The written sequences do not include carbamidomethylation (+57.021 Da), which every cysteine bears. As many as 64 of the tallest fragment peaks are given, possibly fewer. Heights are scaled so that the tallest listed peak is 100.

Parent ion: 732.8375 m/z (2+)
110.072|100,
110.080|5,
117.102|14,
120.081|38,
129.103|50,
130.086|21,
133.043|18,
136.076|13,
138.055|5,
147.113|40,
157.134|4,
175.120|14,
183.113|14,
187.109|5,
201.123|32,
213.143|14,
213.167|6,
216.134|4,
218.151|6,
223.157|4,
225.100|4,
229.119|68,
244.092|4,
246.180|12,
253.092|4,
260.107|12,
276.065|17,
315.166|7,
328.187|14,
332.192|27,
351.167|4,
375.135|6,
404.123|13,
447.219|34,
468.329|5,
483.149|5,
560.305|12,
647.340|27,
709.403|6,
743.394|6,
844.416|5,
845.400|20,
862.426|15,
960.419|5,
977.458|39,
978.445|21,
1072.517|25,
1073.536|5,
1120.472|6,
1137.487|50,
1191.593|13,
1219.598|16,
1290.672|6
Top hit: LDVCDQSSIDNAK
Match probability: 0.99
PTMs: only the fixed ones
Calculated mass: 1463.6562 Da
Intensity explained: 60%
Bond coverage: 10 of 12
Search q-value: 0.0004
Neutral mass: 1463.660 Da
Peaks accounted for: 129.103: y1-H2O; 130.086: y1-NH3; 133.043: imm(C(cam)); 147.113: y1; 201.123: a2; 218.151: y2; 229.119: b2; 244.092: int(DQ); 260.107: int(VC); 276.065: int(CD); 315.166: y3-NH3; 328.187: b3; 332.192: y3; 375.135: int(DVC); 404.123: int(CDQ); 447.219: y4; 560.305: y5; 647.340: y6; 844.416: y8-H2O; 845.400: y8-NH3; 862.426: y8; 960.419: y9-NH3; 977.458: y9; 1120.472: y10-NH3; 1137.487: y10

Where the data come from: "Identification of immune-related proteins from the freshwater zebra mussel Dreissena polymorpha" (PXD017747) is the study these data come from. The sample derives from Dreissena polymorpha. The peptides result from digestion with trypsin. The mass spectrometer used for acquisition was Q Exactive HF.